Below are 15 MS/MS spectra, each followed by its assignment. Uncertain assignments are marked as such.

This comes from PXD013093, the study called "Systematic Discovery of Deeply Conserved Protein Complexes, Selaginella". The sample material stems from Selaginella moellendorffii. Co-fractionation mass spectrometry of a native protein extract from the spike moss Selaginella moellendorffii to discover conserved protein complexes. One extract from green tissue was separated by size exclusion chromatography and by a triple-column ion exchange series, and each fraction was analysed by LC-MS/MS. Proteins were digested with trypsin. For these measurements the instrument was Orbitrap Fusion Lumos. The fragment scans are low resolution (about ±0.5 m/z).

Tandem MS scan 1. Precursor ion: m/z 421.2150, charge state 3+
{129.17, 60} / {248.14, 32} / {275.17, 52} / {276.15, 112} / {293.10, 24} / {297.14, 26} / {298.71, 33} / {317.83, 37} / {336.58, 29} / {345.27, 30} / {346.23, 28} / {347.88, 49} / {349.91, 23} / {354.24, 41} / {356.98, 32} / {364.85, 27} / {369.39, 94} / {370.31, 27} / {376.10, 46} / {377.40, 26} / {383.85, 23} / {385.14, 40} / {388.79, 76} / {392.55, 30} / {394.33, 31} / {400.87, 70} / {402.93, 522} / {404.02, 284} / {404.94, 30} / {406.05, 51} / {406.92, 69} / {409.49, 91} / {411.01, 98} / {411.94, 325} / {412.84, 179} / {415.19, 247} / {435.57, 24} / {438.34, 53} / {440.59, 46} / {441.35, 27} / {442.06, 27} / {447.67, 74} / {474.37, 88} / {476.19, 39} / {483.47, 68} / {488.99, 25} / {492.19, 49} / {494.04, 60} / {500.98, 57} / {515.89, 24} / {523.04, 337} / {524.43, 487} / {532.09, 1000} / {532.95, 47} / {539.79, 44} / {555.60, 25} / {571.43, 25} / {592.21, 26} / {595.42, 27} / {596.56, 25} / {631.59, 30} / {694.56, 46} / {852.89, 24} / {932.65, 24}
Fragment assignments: 297.14 (b3), 354.24 (b7(2+)), 369.39 (y3), 370.31 (y3 isotope), 402.93 (b8-H2O(2+)), 411.94 (b8(2+)), 474.37 (y9-H2O(2+)), 483.47 (y9(2+)), 523.04 (y10-H2O(2+)), 532.09 (y10(2+)), 592.21 (b6)
Putative peptide: AKPHTGDDAPPR
Assignment confidence: moderate

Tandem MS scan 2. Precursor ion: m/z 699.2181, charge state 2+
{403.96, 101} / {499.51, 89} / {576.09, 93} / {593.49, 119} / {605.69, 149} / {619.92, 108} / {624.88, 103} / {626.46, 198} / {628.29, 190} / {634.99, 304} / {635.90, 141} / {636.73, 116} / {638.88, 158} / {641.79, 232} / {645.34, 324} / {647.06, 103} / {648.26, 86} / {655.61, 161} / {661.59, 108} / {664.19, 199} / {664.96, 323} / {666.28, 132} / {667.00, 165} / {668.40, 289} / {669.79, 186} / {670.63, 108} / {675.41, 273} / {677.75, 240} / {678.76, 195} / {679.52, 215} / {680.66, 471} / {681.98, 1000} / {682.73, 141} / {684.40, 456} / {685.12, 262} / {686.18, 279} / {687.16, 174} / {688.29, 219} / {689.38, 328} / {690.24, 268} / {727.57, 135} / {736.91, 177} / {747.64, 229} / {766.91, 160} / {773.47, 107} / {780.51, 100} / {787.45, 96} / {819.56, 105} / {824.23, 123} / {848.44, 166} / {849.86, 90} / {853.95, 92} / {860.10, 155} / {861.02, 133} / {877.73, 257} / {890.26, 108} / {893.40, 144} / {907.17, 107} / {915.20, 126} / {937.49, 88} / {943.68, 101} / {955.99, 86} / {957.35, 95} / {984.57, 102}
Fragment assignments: none made
Putative peptide: unassigned

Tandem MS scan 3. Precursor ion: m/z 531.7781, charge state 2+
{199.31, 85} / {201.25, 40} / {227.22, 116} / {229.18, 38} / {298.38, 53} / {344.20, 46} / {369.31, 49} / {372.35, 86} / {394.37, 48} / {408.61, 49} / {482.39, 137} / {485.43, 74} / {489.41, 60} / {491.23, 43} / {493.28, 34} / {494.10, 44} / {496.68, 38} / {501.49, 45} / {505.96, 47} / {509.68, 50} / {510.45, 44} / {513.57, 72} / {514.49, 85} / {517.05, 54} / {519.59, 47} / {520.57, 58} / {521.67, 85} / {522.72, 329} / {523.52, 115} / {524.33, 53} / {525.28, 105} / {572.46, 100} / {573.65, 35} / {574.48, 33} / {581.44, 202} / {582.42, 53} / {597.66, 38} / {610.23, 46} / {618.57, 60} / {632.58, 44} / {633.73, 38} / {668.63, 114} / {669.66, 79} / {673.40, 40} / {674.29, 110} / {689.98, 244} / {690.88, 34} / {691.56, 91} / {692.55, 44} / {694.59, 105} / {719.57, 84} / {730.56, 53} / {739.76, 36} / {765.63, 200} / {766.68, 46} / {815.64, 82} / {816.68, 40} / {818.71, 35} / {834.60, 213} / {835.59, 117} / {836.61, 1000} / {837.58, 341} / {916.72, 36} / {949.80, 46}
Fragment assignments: 201.25 (a2), 229.18 (b2), 344.20 (b3), 372.35 (y3), 485.43 (y4), 522.72 (prec-H2O(2+)), 572.46 (y5), 573.65 (y5 isotope), 673.40 (b6-H2O), 691.56 (b6), 692.55 (b6 isotope), 719.57 (y6), 834.60 (y7), 835.59 (y7 isotope)
Putative peptide: DLDFSLPQK
Assignment confidence: strong

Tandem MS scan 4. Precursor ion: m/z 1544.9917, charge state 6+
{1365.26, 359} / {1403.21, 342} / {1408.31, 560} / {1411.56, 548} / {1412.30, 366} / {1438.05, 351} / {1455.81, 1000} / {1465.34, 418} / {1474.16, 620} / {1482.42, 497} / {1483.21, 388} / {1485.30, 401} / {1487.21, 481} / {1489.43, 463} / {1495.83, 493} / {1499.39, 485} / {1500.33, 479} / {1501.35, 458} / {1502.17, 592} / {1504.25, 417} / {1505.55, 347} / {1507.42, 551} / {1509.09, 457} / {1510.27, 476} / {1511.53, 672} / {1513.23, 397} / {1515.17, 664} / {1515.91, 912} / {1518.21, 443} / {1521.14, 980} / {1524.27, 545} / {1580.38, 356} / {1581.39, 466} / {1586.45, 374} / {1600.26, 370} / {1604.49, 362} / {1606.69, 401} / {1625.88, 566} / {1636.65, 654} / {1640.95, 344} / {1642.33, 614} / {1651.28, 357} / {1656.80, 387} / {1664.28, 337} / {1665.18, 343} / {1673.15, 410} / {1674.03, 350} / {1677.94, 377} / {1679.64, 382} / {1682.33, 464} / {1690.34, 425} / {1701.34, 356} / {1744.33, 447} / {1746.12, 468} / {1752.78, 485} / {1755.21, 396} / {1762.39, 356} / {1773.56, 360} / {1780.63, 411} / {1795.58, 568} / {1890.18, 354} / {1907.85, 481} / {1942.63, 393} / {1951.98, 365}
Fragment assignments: none made
Putative peptide: no confident match

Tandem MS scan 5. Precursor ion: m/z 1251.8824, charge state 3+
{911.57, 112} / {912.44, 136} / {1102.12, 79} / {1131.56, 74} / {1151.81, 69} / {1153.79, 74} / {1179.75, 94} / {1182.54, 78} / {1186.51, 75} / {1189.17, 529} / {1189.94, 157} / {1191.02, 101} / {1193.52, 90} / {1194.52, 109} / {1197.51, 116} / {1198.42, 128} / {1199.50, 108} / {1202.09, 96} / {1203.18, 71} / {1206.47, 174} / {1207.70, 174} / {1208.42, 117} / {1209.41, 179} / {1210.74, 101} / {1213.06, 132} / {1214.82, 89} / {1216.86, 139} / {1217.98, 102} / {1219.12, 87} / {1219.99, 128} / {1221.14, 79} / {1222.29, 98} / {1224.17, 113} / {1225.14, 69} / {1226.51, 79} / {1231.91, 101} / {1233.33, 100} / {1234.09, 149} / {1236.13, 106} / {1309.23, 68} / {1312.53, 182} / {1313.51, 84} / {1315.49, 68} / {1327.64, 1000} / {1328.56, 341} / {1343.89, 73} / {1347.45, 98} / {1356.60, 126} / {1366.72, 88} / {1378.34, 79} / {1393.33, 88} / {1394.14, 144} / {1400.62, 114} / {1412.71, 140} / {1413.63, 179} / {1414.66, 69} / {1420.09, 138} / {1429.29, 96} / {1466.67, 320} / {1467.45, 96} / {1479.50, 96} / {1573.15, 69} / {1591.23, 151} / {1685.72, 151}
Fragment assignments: none made
Putative peptide: no peptide assigned

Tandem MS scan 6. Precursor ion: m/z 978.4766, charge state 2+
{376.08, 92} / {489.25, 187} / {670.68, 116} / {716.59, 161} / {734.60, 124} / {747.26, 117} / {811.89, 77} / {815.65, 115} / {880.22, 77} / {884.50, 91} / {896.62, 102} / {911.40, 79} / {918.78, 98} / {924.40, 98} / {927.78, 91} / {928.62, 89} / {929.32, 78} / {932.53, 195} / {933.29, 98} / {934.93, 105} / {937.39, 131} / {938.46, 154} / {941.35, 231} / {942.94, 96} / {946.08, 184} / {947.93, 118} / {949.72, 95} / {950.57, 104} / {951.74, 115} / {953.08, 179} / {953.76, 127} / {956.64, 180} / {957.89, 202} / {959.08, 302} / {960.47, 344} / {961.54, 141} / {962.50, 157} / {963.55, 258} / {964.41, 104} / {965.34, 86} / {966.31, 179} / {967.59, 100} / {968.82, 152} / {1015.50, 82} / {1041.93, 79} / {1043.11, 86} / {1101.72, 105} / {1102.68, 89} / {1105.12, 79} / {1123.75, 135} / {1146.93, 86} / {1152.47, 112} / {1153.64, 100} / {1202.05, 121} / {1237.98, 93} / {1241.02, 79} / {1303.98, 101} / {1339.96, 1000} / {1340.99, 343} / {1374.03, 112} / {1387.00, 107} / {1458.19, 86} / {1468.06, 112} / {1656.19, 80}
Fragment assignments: none made
Putative peptide: none found

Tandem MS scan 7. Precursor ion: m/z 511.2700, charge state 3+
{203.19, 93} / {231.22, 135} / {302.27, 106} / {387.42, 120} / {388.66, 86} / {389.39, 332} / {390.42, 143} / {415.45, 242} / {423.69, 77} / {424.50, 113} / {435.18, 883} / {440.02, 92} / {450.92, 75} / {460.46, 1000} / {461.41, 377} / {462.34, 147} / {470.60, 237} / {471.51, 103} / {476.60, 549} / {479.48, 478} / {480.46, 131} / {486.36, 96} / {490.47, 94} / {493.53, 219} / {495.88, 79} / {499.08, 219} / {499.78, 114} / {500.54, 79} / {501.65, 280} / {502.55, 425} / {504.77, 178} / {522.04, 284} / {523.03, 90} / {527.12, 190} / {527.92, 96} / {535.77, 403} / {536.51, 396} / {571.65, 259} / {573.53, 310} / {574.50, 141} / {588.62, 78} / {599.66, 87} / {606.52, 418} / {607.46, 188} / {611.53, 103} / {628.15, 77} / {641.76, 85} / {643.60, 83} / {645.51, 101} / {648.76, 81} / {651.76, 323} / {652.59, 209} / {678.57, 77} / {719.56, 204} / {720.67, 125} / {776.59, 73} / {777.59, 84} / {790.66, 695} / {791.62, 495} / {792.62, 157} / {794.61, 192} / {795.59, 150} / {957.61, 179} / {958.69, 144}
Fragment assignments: none made
Putative peptide: unidentified

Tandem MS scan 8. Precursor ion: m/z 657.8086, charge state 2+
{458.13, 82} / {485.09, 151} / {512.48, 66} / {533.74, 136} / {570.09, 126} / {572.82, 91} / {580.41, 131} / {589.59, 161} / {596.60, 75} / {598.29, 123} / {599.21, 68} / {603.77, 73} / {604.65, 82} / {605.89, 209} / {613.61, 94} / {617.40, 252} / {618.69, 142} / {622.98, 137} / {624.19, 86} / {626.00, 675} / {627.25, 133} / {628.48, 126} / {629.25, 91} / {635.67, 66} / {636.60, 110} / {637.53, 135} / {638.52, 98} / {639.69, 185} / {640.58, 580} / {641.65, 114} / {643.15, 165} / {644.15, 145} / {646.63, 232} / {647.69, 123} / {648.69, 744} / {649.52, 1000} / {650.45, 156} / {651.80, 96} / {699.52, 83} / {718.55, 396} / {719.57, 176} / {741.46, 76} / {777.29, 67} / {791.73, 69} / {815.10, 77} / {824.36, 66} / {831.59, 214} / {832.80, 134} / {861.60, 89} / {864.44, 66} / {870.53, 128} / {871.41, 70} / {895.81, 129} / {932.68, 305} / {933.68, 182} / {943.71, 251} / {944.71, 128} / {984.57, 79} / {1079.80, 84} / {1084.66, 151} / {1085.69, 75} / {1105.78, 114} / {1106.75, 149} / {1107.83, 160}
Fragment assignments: none made
Putative peptide: unidentified

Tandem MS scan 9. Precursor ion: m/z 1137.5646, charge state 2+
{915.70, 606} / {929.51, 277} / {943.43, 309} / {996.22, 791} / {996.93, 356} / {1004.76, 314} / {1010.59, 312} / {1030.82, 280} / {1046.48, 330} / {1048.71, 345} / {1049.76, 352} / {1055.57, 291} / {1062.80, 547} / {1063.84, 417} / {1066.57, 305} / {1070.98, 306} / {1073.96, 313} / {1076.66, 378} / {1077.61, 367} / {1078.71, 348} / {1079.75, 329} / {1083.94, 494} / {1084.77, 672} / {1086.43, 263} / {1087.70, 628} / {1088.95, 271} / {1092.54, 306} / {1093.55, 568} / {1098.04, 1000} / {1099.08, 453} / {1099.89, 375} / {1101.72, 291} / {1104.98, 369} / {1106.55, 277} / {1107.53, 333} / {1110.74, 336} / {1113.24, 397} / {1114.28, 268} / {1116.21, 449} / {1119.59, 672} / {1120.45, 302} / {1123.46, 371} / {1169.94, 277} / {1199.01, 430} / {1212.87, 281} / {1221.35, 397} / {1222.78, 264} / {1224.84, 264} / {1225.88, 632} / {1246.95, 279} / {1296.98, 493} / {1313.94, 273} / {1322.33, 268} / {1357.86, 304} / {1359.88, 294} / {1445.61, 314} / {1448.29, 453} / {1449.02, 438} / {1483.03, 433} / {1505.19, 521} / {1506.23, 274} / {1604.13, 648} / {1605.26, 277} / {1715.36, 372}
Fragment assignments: 915.70 (y9), 996.22 (y17(2+)), 1049.76 (b9), 1062.80 (y10), 1063.84 (y10 isotope), 1212.87 (b10), 1225.88 (y11), 1296.98 (y12), 1359.88 (b11), 1483.03 (y13)
Putative peptide: LGIPYTFWAYFPDASLEGAR
Assignment confidence: moderate

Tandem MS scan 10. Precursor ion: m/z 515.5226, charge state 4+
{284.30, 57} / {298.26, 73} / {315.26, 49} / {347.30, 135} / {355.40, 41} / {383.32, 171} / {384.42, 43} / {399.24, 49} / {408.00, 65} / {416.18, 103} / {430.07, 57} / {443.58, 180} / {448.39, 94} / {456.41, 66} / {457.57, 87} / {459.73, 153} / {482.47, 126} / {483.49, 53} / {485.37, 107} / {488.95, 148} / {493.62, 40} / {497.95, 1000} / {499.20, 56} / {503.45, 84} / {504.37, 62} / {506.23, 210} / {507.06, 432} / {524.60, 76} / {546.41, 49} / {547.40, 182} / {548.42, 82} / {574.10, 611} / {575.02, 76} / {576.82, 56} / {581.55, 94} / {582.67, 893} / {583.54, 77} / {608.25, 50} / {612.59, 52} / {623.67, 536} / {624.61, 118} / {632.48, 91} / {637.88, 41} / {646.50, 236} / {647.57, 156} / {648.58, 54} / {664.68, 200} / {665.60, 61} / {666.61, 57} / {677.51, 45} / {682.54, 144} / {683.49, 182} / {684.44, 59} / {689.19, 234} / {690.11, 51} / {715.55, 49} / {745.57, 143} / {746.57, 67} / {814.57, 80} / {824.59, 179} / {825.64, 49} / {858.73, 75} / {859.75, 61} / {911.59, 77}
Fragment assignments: 315.26 (b2), 399.24 (y3), 416.18 (y11(3+)), 457.57 (b8(2+)), 459.73 (y12(3+)), 497.95 (b9-H2O(2+)), 507.06 (b9(2+)), 574.10 (y10(2+)), 582.67 (y16(3+)), 623.67 (y11(2+)), 682.54 (y6), 683.49 (b6), 684.44 (b6 isotope), 689.19 (y12(2+) or b12(2+)), 814.57 (b7), 824.59 (y15(2+))
Putative peptide: WKPGDVMVVNNHAVLHSR
Assignment confidence: strong

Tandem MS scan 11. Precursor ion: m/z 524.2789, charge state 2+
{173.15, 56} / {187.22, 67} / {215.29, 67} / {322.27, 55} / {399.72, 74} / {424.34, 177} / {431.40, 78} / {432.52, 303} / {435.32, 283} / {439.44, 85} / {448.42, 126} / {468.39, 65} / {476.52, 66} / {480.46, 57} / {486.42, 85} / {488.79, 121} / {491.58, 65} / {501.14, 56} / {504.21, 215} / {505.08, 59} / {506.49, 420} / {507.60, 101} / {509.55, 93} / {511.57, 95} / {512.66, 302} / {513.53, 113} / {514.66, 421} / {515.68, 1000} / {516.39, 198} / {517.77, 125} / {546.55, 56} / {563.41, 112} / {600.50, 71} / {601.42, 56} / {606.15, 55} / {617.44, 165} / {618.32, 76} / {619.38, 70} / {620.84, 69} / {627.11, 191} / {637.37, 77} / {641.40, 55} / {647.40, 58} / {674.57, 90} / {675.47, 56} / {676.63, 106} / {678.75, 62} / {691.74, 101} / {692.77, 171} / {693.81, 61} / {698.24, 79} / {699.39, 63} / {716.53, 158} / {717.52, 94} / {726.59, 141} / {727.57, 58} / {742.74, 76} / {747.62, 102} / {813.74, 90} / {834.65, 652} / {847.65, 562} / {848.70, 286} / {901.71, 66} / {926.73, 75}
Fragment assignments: 173.15 (a2), 424.34 (y7(2+)), 431.40 (b4), 515.68 (prec-H2O(2+)), 600.50 (y5-NH3), 617.44 (y5), 618.32 (y5 isotope), 716.53 (y6), 717.52 (y6 isotope), 847.65 (y7), 848.70 (y7 isotope), 901.71 (b8)
Putative peptide: SIMVQNIDK
Assignment confidence: strong

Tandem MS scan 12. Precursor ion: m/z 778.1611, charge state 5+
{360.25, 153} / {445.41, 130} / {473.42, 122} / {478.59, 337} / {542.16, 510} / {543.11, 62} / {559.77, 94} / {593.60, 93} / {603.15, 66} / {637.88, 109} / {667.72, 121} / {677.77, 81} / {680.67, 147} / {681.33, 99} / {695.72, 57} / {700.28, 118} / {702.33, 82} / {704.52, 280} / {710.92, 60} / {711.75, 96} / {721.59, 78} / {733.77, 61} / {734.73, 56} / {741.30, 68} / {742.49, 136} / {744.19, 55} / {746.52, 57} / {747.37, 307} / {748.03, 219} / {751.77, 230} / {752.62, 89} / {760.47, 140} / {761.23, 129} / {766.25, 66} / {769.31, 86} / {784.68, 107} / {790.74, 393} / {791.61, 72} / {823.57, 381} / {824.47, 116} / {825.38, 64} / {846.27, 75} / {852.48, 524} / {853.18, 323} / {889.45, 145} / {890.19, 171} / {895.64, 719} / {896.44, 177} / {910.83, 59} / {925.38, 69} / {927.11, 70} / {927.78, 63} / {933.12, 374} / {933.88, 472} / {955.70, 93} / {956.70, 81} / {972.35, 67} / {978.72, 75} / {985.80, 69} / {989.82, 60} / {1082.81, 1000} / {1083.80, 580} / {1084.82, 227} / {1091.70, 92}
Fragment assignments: 478.59 (y8(2+)), 680.67 (y17(3+)), 710.92 (b14(2+)), 721.59 (y6), 747.37 (y19(3+)), 760.47 (b15(2+)), 852.48 (y22(3+)), 889.45 (b17(2+)), 933.12 (y24(3+)), 955.70 (y8 or y16(2+))
Putative peptide: AKGEEESSSSVLESVEEAEFSGQHPWDPHKPSFSR
Assignment confidence: moderate

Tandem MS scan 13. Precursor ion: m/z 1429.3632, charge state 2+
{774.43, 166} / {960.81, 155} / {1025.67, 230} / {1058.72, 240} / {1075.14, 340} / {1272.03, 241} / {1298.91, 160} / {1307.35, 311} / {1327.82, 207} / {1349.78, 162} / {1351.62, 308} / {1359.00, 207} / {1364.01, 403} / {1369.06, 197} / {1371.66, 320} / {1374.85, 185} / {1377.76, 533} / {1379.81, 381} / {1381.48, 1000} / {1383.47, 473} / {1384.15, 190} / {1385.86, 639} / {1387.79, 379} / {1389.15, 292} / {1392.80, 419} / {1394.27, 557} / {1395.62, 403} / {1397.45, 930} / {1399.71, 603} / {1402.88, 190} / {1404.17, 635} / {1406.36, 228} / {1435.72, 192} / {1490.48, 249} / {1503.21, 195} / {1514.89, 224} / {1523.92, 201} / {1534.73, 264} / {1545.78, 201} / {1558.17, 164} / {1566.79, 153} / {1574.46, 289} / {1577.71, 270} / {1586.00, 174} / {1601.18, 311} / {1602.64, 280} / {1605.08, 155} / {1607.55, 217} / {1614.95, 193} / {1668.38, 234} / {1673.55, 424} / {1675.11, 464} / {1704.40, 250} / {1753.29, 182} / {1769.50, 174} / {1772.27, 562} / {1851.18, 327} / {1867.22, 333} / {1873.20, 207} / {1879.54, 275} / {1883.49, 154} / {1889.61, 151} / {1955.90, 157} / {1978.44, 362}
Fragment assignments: none made
Putative peptide: not identified

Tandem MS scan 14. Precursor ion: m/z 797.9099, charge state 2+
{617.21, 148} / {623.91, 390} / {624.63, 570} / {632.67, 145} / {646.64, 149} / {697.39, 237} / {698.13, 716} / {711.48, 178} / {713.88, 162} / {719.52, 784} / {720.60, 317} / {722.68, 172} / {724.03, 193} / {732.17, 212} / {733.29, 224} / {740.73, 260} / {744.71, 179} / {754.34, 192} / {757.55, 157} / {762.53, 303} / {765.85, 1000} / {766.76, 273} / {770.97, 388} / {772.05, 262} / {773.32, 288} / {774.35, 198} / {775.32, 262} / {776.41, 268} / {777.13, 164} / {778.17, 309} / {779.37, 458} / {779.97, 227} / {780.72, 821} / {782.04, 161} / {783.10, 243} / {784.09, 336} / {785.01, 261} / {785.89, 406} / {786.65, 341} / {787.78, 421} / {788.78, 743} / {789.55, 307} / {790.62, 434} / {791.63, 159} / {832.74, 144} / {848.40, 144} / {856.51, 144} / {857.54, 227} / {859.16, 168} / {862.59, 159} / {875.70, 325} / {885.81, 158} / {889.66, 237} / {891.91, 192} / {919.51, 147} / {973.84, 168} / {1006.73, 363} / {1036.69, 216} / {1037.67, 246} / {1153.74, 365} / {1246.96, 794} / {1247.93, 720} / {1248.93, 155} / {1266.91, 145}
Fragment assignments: 733.29 (y7 or b7), 788.78 (prec-H2O(2+)), 862.59 (y8 or b8), 1006.73 (y10), 1153.74 (y11)
Putative peptide: SQILFGSETSEVAAR
Assignment confidence: moderate

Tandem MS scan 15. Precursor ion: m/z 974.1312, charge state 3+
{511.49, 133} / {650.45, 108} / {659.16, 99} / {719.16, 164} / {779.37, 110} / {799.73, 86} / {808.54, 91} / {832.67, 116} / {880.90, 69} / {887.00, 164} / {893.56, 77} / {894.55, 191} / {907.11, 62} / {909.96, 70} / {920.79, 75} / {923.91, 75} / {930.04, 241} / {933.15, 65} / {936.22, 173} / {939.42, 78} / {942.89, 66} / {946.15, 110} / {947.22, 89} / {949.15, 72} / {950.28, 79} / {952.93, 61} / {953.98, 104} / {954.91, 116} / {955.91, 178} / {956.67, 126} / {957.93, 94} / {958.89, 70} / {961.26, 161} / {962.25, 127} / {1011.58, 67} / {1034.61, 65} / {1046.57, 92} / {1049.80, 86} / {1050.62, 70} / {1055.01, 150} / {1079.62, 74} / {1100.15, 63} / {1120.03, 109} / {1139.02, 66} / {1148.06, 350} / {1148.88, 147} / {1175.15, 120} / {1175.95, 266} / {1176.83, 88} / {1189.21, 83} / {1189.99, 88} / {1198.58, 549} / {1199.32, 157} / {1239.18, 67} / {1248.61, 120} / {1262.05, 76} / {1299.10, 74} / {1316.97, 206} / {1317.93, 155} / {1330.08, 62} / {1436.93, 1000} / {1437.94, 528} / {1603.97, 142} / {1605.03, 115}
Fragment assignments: 1011.58 (b18(2+)), 1055.01 (b19(2+)), 1148.06 (y21-H2O(2+))
Putative peptide: TYM[+15.9949]VPENSSFYGVTVWGSSPSIDPKR
Assignment confidence: very weak
Other contenders: DFYVTGESYAGHYIPAVATNIHDHNK picked at isotope +1 (very weak)